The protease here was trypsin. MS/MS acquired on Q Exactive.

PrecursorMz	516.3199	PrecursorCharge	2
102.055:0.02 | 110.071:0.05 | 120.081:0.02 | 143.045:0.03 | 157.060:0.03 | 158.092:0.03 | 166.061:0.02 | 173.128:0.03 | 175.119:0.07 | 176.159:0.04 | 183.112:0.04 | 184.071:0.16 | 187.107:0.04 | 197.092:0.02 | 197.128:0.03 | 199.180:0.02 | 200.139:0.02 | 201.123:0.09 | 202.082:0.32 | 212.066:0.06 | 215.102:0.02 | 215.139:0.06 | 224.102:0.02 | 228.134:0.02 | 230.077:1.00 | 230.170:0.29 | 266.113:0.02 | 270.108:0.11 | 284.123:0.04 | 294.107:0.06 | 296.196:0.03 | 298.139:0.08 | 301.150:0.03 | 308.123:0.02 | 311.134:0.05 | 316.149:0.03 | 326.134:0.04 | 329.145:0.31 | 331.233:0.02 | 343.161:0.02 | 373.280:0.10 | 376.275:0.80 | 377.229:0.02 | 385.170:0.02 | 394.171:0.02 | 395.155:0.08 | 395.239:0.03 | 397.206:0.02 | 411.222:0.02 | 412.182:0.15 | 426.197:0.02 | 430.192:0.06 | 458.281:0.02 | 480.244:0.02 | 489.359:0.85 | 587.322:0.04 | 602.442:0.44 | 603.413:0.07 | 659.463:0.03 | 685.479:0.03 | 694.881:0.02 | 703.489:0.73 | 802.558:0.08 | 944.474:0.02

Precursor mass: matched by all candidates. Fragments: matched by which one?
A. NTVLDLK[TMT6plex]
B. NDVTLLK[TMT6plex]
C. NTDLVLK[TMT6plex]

It is B, NDVTLLK[TMT6plex]. How many b and y ions match? 2 for A, 8 for B and 2 for C.

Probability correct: 98%
Assignments:
- y1, 376.275
- y2, 489.359
- y3, 602.442
- y4, 703.489
- y5, 802.558
- b2, 230.077
- b3, 329.145
- b4, 430.192
- y4-H2O, 685.479
- b2-H2O, 212.066
- b3-H2O, 311.134
- b4-H2O, 412.182
- a2, 202.082
- a3, 301.150
- int VT-CO, 173.128
- int VT-H2O, 183.112
- int DV-CO, 187.107
- int TL-H2O, 197.128
- int VT, 201.123
- int DV, 215.102
- int TL, 215.139
- int DVT-H2O, 298.139
- int DVT, 316.149
- intact tag, 230.170